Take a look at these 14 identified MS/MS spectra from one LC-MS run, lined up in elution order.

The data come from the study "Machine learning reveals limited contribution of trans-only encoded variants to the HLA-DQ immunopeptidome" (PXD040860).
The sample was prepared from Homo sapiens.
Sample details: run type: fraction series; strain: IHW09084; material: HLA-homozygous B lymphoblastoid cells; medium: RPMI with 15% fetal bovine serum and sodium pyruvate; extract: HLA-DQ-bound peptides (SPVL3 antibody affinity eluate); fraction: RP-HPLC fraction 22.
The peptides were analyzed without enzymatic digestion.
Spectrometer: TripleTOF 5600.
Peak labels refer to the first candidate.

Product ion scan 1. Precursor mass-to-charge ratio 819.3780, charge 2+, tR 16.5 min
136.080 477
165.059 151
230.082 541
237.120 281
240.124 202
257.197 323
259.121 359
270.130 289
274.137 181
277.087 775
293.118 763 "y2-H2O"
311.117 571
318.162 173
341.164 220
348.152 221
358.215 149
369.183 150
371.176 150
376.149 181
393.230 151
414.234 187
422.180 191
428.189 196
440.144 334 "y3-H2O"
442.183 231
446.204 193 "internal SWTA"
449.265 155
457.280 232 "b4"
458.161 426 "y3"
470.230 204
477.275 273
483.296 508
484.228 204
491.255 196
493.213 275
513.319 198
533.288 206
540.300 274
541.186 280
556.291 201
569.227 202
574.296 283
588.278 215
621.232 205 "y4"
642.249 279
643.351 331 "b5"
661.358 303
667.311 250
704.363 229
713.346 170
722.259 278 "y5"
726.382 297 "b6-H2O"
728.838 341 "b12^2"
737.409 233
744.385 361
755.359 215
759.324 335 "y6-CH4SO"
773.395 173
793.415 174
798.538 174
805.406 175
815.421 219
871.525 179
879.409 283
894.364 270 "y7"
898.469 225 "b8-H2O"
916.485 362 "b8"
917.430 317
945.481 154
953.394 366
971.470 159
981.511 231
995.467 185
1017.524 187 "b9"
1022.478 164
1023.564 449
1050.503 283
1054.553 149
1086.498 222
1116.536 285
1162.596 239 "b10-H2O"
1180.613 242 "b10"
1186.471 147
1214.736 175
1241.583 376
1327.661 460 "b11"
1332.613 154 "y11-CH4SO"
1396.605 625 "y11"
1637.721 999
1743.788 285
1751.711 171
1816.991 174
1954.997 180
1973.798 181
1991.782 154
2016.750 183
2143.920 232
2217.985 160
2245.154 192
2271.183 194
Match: IQKSWTATTYM[+15.9949]EY
Confidence in the match: 0.99
Could also be: -
Molecular formula: C74H108N16O24S
Precursor mass error: -1.7 ppm
Protein match: Dipeptidyl peptidase 1 (CTSC, P53634)
Protein's organism: Homo sapiens
Stretches of unproven order: I1-Q2, K3-S4, A7-T8

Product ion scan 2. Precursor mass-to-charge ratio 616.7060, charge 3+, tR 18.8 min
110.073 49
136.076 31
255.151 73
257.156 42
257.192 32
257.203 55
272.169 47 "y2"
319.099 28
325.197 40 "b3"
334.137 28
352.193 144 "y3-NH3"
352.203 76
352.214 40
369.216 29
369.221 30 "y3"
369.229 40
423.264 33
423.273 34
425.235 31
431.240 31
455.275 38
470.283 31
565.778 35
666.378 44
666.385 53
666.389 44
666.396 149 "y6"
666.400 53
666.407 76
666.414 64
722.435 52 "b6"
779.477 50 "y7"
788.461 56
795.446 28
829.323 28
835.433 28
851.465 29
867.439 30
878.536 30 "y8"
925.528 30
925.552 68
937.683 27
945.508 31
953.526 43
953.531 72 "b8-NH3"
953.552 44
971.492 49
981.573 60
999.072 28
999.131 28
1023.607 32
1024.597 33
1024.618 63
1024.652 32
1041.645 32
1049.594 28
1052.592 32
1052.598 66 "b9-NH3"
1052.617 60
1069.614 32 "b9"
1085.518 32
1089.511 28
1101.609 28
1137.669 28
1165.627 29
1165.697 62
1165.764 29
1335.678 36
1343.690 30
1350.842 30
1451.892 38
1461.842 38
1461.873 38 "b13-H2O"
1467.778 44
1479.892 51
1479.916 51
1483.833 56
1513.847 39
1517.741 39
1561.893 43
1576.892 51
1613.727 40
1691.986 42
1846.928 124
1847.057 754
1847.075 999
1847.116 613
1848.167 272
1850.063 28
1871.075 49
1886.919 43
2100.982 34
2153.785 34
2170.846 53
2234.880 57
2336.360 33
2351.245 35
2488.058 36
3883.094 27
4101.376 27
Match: APRQLRTFVLPVTPPR
Confidence in the match: 0.90
Could also be: -
Molecular formula: C85H142N26O20
Precursor mass error: +3.7 ppm
Protein match: Intercellular adhesion molecule 3 (ICAM3, P32942)
Protein's organism: Homo sapiens
Stretches of unproven order: A1-R3, Q4-R6, T7-F8, P11-T13, P15-R16

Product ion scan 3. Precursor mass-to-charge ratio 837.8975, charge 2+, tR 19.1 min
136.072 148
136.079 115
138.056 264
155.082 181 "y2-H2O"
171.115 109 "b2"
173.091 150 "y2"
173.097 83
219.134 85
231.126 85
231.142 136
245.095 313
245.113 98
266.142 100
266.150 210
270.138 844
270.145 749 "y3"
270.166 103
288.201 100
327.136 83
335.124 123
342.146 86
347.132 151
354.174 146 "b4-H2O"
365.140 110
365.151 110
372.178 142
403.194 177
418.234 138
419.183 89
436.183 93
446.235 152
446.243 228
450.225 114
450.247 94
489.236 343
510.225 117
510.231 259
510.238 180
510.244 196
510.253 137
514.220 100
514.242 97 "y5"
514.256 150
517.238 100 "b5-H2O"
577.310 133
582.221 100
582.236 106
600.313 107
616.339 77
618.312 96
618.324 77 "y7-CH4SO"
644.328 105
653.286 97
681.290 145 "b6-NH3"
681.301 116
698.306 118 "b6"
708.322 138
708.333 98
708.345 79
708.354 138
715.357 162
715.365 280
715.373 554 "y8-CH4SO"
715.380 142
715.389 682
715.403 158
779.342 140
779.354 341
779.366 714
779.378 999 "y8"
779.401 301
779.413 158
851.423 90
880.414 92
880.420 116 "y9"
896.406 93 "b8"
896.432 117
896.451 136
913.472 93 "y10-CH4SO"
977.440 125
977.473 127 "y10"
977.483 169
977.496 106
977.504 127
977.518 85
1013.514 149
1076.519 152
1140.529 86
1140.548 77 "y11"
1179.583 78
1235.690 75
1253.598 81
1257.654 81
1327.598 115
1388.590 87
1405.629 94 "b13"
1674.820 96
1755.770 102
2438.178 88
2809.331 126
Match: AVNSYYPTPPAPM[+15.9949]PGP
Confidence in the match: 0.99
Could also be: -
Molecular formula: C77H111N17O23S
Precursor mass error: +2.7 ppm
Protein match: Lipopolysaccharide-induced tumor necrosis factor-alpha factor (LITAF, Q99732)
Protein's organism: Homo sapiens
Stretches of unproven order: A1-V2, N3-Y5, P9-A11, P12-M13, G15-P16

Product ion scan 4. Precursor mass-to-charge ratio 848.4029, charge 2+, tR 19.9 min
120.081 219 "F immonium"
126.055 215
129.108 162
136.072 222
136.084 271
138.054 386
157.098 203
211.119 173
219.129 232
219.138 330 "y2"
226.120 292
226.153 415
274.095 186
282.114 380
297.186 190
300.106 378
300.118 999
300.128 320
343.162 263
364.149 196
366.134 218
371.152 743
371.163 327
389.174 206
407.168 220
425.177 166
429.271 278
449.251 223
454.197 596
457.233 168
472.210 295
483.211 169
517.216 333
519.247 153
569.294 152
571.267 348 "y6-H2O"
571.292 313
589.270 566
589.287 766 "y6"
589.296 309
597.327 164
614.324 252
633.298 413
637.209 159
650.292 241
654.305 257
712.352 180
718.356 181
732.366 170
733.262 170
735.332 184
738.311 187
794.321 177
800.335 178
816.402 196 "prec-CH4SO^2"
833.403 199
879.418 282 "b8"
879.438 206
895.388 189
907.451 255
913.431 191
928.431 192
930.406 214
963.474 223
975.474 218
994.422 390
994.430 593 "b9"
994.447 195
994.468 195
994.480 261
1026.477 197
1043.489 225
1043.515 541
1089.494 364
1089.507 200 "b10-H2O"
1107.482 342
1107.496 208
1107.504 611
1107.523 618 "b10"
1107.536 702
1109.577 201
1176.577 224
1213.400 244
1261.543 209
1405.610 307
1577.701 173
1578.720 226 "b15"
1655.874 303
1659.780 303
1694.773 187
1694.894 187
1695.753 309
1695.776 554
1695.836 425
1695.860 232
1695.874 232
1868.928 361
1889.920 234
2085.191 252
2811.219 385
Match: SGPKNM[+15.9949]TFDLPSDATV
Confidence in the match: 0.90
Could also be: -
Molecular formula: C72H114N18O27S
Precursor mass error: +5.4 ppm
Protein match: Lysosome-associated membrane glycoprotein 1 (LAMP1, P11279)
Protein's organism: Homo sapiens
Stretches of unproven order: S1-F8, P11-A14

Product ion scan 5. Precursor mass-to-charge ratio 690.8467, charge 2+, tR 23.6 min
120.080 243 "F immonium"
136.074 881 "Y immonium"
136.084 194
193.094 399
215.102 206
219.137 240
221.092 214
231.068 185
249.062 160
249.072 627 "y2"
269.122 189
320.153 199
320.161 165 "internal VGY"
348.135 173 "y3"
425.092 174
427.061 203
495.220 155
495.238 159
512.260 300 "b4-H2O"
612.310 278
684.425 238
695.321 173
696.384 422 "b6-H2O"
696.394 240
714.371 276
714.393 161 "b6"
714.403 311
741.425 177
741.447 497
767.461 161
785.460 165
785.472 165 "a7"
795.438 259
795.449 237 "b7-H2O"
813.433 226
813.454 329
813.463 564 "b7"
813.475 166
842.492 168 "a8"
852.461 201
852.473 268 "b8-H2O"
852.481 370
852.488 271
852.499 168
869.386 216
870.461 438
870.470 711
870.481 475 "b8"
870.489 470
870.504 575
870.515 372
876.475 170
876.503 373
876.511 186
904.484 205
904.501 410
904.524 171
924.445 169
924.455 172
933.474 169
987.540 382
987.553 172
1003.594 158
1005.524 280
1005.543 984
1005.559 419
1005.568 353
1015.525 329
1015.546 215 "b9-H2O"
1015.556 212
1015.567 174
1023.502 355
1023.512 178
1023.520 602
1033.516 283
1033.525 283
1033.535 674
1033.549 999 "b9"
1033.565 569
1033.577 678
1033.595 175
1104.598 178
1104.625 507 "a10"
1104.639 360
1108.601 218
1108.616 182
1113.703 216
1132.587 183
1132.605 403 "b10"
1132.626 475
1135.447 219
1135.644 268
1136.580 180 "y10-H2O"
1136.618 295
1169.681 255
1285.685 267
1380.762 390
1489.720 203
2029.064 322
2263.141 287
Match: EPRFIAVGYVDD
Confidence in the match: 0.90
Could also be: -
Molecular formula: C63H93N15O20
Precursor mass error: +4.9 ppm
Protein match: HLA class I histocompatibility antigen, A alpha chain (HLA-A, P04439)
Protein's organism: Homo sapiens
Stretches of unproven order: E1-A6

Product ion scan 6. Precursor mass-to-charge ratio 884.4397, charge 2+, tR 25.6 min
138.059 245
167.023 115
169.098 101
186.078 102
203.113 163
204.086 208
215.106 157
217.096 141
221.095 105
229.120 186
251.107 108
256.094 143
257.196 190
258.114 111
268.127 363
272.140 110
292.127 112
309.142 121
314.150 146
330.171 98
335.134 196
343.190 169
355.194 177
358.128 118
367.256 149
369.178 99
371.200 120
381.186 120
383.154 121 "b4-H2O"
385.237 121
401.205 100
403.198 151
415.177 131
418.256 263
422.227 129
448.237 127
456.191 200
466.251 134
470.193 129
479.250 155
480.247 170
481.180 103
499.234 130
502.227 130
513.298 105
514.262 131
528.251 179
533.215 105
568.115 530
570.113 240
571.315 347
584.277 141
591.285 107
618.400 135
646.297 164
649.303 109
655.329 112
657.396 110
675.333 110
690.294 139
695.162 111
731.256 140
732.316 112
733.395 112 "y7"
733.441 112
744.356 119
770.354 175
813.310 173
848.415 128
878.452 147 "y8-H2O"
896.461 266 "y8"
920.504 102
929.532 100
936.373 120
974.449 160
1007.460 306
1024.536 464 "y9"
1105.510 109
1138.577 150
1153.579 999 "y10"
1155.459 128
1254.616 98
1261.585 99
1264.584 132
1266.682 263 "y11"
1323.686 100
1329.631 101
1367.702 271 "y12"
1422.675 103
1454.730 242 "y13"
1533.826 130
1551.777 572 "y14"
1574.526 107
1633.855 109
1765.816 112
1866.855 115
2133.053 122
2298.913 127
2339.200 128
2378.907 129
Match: TDPSTLEQYDLSSLAK
Confidence in the match: 0.99
Could also be: -
Molecular formula: C76H122N18O30
Precursor mass error: +4.2 ppm
Protein match: Cation-independent mannose-6-phosphate receptor (IGF2R, P11717)
Protein's organism: Homo sapiens
Stretches of unproven order: T1-D2, D10-K16

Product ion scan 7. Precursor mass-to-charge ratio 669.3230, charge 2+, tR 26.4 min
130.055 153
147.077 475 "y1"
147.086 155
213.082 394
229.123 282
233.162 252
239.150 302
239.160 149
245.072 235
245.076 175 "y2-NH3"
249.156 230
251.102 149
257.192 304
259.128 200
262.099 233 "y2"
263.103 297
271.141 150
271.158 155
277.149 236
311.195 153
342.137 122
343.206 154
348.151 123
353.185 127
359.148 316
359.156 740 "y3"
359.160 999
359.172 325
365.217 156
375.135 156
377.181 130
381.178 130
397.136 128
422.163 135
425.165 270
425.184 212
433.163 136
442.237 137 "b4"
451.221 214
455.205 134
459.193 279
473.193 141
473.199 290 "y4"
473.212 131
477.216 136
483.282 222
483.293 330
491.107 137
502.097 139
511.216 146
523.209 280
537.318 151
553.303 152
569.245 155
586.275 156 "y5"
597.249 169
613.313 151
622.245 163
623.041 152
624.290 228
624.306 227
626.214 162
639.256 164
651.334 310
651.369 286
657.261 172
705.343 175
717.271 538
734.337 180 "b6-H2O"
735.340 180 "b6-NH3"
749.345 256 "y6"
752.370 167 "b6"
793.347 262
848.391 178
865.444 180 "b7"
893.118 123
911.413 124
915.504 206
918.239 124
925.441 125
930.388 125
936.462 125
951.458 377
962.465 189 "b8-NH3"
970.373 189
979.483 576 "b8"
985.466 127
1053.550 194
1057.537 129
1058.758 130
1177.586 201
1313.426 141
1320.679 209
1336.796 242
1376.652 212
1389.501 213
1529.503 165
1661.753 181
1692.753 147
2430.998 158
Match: IQAEFYLNPDQ
Confidence in the match: 0.99
Could also be: -
Molecular formula: C61H88N14O20
Precursor mass error: +1.1 ppm
Protein match: HLA class II histocompatibility antigen, DR alpha chain (HLA-DRA, P01903)
Protein's organism: Homo sapiens
Stretches of unproven order: I1-E4

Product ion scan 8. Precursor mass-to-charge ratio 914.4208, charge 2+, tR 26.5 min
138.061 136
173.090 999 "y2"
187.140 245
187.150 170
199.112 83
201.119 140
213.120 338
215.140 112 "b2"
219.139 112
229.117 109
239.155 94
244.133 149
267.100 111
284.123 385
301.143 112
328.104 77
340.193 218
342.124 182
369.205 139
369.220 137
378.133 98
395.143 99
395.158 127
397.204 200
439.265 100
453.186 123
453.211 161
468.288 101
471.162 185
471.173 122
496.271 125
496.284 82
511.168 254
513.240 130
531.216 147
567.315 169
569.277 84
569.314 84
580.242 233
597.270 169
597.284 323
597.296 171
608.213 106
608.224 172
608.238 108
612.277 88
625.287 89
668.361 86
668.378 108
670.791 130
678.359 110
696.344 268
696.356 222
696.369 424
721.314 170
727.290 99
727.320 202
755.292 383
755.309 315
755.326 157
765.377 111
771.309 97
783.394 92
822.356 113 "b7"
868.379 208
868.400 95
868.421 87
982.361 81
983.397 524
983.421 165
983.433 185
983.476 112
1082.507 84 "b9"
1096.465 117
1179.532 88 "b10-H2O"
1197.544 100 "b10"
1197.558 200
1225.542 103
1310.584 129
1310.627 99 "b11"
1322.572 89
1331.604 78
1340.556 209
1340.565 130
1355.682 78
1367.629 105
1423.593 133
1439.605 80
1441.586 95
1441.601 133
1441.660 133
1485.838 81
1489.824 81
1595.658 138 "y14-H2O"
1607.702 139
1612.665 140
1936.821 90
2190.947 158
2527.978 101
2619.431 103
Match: TIPDEEHFIDIEDTPG
Confidence in the match: 0.90
Could also be: -
Molecular formula: C80H118N18O31
Precursor mass error: +3.3 ppm
Protein match: Exportin-2 (CSE1L, P55060)
Protein's organism: Homo sapiens
Stretches of unproven order: T1-I2, P3-H7, F8-I9, E12-T14, P15-G16

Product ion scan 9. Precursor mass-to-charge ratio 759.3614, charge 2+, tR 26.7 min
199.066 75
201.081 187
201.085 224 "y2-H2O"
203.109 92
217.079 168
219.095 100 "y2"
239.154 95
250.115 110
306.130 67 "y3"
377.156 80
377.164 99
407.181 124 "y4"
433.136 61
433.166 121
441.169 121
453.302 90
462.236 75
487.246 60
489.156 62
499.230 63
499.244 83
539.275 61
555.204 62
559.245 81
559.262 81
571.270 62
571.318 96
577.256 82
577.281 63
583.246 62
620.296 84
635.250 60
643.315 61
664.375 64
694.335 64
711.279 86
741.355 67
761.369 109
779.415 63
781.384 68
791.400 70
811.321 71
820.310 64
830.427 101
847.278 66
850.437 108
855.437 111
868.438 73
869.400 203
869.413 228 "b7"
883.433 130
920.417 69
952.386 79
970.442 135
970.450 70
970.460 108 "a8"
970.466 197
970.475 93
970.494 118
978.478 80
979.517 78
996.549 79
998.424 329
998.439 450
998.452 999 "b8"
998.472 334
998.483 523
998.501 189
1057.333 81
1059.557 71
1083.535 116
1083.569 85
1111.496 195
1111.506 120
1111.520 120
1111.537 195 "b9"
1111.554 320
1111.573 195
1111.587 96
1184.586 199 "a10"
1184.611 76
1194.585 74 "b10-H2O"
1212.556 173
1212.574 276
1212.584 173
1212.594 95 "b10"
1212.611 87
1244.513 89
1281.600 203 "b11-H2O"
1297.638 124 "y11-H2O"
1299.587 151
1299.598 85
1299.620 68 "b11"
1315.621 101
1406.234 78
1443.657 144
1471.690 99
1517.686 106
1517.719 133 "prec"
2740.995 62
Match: DSSIRYFEITSEA
Confidence in the match: 0.90
Could also be: -
Molecular formula: C66H100N16O25
Precursor mass error: +2.4 ppm
Protein match: Coronin-1A (CORO1A, P31146)
Protein's organism: Homo sapiens
Stretches of unproven order: D1-F7, E12-A13

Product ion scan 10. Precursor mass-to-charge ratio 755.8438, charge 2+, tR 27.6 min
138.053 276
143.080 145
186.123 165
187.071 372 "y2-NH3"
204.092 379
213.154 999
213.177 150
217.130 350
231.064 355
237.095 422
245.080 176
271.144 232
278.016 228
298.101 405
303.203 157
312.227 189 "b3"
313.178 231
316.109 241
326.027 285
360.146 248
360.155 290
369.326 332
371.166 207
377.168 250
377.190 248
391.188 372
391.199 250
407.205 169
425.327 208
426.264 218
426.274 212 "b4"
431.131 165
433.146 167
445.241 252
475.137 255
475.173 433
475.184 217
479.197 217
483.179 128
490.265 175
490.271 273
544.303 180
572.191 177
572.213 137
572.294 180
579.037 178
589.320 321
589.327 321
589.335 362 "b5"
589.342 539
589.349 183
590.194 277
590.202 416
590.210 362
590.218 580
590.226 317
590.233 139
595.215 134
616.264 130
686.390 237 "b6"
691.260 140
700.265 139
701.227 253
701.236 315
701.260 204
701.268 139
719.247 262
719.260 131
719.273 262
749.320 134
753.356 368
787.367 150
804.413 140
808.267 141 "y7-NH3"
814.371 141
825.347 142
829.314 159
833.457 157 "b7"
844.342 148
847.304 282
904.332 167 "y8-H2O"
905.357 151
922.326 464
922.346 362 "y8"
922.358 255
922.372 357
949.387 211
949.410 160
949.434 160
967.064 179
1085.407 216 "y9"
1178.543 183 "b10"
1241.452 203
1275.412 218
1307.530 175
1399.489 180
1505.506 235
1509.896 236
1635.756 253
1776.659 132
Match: LVVNYPFDDDEQG
Confidence in the match: 0.90
Could also be: -
Molecular formula: C67H95N15O25
Precursor mass error: +7.1 ppm
Protein match: Carboxypeptidase D (CPD, O75976)
Protein's organism: Homo sapiens
Stretches of unproven order: L1-V3, E11-G13

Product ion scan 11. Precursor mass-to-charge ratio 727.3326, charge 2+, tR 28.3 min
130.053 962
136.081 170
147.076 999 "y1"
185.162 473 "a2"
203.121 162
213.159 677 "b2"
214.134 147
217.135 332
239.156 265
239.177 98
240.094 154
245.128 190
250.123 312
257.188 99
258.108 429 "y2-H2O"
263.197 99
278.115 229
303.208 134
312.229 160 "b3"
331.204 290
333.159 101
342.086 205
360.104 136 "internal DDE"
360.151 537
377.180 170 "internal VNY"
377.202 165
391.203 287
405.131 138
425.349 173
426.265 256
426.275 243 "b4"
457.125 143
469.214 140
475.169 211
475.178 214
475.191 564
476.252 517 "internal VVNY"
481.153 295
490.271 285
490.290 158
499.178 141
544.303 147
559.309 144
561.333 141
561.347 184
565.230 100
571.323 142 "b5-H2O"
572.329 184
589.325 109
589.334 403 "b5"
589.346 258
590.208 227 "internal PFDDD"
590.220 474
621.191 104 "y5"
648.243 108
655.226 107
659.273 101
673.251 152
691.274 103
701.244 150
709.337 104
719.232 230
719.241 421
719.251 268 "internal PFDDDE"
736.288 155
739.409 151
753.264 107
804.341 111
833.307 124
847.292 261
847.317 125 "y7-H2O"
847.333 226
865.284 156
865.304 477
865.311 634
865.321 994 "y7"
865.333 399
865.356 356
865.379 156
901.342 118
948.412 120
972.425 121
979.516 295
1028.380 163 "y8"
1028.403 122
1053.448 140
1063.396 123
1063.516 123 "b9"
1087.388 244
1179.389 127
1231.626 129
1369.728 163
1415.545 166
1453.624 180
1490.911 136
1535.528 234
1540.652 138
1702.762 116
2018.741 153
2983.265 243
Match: LVVNYPFDDDEQ
Confidence in the match: 0.99
Could also be: -
Molecular formula: C65H92N14O24
Precursor mass error: +6.7 ppm
Protein match: Carboxypeptidase D (CPD, O75976)
Protein's organism: Homo sapiens
Stretches of unproven order: L1-V2, P6-F7, D10-E11

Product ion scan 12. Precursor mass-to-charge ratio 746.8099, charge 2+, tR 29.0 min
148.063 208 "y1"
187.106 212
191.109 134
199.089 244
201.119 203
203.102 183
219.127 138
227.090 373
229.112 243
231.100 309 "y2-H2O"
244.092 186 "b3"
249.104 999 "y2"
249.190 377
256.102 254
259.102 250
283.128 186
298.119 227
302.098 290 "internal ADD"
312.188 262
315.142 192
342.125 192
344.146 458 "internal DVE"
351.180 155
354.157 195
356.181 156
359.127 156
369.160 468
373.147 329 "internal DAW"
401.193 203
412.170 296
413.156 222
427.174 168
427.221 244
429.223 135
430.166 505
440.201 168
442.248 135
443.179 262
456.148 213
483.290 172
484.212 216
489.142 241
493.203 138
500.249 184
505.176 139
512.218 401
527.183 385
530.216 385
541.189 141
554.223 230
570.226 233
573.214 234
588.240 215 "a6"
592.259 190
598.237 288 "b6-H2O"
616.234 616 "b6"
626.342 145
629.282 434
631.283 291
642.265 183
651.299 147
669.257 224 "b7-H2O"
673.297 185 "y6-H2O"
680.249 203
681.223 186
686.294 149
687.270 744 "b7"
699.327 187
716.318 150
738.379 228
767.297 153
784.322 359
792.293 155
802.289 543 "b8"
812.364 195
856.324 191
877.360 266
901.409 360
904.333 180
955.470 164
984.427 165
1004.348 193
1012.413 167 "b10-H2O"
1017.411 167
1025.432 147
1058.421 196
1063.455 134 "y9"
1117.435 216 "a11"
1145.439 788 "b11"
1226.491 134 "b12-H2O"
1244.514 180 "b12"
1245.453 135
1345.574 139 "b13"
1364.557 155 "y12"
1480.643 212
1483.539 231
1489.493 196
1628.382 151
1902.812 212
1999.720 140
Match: GADDAWADVEDVTE
Confidence in the match: 0.99
Could also be: -
Molecular formula: C62H89N15O28
Precursor mass error: +3.4 ppm
Protein match: Phosphatidylinositol-3,5-bisphosphate 3-phosphatase MTMR14 (MTMR14, Q8NCE2)
Protein's organism: Homo sapiens
Stretches of unproven order: G1-A2, D4-A5, V9-D11

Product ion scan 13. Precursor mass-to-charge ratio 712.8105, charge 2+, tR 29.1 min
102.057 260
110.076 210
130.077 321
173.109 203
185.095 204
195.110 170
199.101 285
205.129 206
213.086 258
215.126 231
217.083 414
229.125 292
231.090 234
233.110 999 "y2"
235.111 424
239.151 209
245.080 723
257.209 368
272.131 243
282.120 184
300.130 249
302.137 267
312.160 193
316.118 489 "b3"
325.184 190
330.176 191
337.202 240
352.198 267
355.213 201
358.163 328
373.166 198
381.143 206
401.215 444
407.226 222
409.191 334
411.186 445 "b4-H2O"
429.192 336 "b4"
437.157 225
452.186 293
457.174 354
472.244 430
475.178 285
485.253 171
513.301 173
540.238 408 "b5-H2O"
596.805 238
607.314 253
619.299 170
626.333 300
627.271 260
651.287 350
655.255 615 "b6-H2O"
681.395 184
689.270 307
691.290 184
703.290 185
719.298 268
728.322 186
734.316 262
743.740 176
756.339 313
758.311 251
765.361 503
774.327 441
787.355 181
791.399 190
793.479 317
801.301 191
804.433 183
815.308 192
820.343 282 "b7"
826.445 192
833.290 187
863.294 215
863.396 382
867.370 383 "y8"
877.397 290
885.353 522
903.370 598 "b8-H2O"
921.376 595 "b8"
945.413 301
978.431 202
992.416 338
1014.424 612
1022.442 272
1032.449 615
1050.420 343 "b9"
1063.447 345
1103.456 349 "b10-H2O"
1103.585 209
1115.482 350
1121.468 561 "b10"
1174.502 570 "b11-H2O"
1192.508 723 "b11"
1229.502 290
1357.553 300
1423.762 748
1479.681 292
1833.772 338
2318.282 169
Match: EADLEDFTEAAVD
Confidence in the match: 0.99
Could also be: -
Molecular formula: C60H89N13O27
Precursor mass error: +5.2 ppm
Protein match: Amyloid beta precursor like protein 2 (APLP2, Q06481)
Protein's organism: Homo sapiens
Stretches of unproven order: E1-D3, D6-F7, V12-D13

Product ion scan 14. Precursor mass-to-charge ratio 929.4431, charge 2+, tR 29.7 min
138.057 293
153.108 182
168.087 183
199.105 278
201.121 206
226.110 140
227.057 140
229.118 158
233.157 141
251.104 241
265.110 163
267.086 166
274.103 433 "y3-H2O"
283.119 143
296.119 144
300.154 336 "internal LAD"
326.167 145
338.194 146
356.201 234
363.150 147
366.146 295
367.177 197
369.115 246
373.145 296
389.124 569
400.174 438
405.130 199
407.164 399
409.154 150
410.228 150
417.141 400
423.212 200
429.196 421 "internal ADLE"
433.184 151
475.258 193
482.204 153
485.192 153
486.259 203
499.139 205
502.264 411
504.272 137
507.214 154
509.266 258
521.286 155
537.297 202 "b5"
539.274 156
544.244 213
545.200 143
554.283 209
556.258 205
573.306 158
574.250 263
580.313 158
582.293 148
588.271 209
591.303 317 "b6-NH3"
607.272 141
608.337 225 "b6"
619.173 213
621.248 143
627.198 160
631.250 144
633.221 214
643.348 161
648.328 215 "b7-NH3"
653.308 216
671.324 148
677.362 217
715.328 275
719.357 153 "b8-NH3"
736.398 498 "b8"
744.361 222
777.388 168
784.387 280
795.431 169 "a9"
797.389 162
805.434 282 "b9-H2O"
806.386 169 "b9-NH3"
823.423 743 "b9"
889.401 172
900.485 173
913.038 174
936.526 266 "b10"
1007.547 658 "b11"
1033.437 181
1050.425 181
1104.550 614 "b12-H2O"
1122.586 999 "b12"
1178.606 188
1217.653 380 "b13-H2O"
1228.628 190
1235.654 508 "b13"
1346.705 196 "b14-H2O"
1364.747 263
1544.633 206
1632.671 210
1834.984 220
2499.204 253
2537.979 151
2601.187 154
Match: QPLPTAGASLADLEDSADS
Confidence in the match: 0.90
Could also be: -
Molecular formula: C77H124N20O33
Precursor mass error: +4.1 ppm
Protein match: Integral membrane protein DGCR2/IDD (DGCR2, P98153)
Protein's organism: Homo sapiens
Stretches of unproven order: Q1-T5, G7-A8, E14-S19